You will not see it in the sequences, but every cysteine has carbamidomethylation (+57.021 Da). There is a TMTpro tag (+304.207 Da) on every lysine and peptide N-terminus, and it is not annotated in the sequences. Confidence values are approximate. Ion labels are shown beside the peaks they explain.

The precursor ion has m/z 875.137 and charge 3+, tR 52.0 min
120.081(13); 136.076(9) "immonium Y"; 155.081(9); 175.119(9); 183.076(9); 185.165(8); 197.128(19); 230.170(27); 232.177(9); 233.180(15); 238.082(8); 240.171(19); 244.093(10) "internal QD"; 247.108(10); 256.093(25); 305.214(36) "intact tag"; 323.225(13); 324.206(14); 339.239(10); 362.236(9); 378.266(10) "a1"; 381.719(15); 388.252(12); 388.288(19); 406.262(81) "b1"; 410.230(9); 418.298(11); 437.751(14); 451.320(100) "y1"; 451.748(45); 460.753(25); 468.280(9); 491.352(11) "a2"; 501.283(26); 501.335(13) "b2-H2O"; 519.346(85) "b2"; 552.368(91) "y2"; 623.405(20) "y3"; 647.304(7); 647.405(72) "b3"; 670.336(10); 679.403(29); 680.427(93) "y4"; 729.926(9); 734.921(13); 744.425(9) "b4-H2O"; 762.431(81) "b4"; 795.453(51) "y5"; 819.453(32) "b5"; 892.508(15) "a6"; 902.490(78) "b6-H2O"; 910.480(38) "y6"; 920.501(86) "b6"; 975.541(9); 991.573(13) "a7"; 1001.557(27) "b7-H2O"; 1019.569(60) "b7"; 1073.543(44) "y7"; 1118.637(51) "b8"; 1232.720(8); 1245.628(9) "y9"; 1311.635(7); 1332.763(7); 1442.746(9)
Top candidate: TIQDGTVVLM(+15.99)ATYDDGATK
Estimated probability: 0.90
Mods: oxidation on M10 | Formula: C101[13C]14H189N23[15N]4O39S | Calculated monoisotopic mass: 2622.3708 Da | Precursor neutral mass: 2622.389 Da

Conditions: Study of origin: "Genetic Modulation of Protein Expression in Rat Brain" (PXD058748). Derived from Rattus norvegicus. Recorded for this sample: material: whole brain. Protein digestion was performed with trypsin. Instrument: Orbitrap Fusion; fragmentation: HCD.